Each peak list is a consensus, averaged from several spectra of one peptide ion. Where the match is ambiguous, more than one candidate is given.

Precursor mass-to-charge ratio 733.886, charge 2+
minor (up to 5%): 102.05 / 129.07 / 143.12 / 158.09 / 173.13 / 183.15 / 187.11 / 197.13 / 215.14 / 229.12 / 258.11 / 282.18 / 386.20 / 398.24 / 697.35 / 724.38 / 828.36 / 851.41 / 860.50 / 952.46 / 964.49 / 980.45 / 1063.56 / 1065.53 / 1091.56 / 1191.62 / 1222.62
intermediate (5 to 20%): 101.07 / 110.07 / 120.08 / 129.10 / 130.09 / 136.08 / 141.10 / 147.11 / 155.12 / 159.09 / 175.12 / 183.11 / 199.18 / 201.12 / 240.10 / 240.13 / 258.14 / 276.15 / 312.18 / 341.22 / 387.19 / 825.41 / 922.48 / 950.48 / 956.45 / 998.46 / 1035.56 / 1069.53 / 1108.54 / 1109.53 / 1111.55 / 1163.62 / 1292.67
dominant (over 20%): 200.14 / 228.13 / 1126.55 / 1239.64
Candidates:
1. NLLGLMQGTLQEK with a sodium ion in place of a proton (+21.982 Da); the site is not settled (confidence 0.99)
From protein: Malate synthase G (glcB, P37330); Residues: 289-301
What each peak is:
101.07  Q immonium
129.10  y1-H2O
130.09  y1-NH3
147.11  y1
197.13  int TL-H2O
200.14  a2
215.14  int TL
228.13  b2
341.22  b3
398.24  b4
697.35  y6
825.41  y7
956.45  y8
1069.53  y9
1108.54  y10-H2O
1109.53  y10-NH3
1126.55  y10
1222.62  y11-NH3
1239.64  y11

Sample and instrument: Biological source: Escherichia coli. Precursors were fragmented using HCD.